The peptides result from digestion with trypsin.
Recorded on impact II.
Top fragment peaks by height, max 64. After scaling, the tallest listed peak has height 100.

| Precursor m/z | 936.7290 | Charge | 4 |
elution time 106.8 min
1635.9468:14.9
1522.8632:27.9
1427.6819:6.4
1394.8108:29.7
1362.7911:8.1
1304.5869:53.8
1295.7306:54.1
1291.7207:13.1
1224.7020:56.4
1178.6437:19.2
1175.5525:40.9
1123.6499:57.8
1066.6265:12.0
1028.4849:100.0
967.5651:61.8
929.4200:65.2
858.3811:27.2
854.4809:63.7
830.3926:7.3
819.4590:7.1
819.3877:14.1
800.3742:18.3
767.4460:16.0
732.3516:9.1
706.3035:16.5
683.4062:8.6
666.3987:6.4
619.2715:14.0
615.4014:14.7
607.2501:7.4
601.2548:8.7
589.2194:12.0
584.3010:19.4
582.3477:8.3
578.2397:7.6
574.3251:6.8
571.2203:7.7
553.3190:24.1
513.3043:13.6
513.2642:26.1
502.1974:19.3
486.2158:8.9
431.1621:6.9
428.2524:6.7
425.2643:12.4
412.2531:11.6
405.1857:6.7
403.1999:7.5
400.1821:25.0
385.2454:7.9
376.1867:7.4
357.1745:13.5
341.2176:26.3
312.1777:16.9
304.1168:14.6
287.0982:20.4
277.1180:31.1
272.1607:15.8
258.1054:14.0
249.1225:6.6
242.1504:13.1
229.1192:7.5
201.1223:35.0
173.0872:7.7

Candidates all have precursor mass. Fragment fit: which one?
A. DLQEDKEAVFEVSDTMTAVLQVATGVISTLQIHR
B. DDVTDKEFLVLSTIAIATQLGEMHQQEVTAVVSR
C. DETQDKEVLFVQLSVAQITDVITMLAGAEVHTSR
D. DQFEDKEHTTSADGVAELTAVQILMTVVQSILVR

A
Matched b and y ions stand at 23 for A, 0 for B, 1 for C and 0 for D.

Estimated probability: 99%
Fragment annotation: b9 (1028.48), b8 (929.42), y7 (854.48), y8 (967.57), y10 (1123.65), y11 (1224.70), y12 (1295.73), b11 (1304.59), b10 (1175.55), a2 (201.12), internal FE (277.12), y13 (1394.81), y14 (1522.86), b7 (858.38), internal VLQ (341.22), y4 (553.32), y2 (312.18), y6 (767.45), internal TAV (272.16), y15 (1635.95), internal QE (258.11), b3 (357.17), internal LQ (242.15), y3 (425.26), y9 (1066.63), internal AVLQ (412.25), b4 (486.22), b5 (601.25), internal TAVL (385.25), internal MTAV (403.20), b2 (229.12), internal VFE (376.19), internal FE-CO (249.12), y5 (666.40)